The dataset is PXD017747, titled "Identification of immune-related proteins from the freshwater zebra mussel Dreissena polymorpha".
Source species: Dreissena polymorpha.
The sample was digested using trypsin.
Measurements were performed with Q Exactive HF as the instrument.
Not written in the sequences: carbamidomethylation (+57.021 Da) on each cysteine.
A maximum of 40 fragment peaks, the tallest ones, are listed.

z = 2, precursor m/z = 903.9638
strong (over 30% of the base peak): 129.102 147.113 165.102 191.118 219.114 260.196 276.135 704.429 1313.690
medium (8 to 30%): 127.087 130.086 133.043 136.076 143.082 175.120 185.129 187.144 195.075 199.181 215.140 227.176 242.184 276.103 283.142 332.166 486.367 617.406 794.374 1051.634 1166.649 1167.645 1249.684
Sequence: AFFQM(+15.99)DSFLSMLILK
Posterior probability: 99%
Mods: oxidation on M5
Molecular formula: C85H131N17O22S2
Monoisotopic mass: 1805.9096 Da
Mass error: +1.9 ppm
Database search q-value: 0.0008
Precursor neutral mass: 1805.913 Da
Stretches of unproven order: A1-F2, F3-Q4, S7-L9
Fragment ions:
129.102 → y1-H2O
130.086 → y1-NH3
147.113 → y1
191.118 → a2
199.181 → int LI-CO
219.114 → b2
227.176 → int LI
260.196 → y2
276.103 → int QM(+15.99)
276.135 → int FQ
332.166 → int LSM
486.367 → y4
617.406 → y5
704.429 → y6
1051.634 → y9
1166.649 → y10
1167.645 → y10 isotope
1249.684 → y11-CH4SO
1313.690 → y11